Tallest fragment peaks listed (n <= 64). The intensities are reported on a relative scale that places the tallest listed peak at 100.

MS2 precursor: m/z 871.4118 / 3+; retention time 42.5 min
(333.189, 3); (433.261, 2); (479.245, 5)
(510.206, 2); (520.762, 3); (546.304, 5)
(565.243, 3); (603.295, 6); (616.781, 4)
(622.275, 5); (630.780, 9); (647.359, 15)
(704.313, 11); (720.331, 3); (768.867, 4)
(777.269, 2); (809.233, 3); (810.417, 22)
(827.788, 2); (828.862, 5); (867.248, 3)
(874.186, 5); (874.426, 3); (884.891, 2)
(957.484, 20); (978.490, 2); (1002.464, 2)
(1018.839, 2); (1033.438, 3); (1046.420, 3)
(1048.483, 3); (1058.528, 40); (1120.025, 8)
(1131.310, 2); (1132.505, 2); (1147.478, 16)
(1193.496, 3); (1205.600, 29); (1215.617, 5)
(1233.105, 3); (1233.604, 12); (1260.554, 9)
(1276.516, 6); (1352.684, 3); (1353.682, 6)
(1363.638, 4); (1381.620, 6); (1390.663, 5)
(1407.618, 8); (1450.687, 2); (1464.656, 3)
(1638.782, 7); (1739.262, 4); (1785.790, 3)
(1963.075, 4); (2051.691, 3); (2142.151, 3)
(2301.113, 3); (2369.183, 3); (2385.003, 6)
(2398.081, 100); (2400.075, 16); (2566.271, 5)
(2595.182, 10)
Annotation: 2398.081 (y18); 1058.528 (y8); 1205.600 (y9); 810.417 (y6); 957.484 (y7); 1147.478 (b9); 647.359 (y5); 704.313 (b11^2); 1260.554 (b10); 630.780 (b10^2); 1407.618 (b11); 546.304 (y4); 479.245 (y7^2); 520.762 (y8-H2O^2); 1785.790 (b14-NH3); 1352.684 (y10); 333.189 (y2)
Proposed peptide: TIC(cam)TYHPNC(cam)LFFTFYTNVWK
Probability correct: 0.99
Modifications: carbamidomethylation on C3 and carbamidomethylation on C9 | Formula: C124H170N28O31S2 | Mass error: +4.1 ppm | Share of listed intensity explained: 60% | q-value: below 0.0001 | Protein match: Plasma kallikrein (KLKB1, P03952) | Taxon: Homo sapiens | Residues whose order the peaks leave open: T1-I2, C3-C9, N17-V18, W19-K20

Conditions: organism=Homo sapiens. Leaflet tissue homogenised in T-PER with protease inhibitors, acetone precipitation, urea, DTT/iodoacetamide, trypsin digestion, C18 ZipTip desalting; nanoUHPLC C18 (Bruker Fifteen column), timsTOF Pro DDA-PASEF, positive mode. Protein cleavage by trypsin.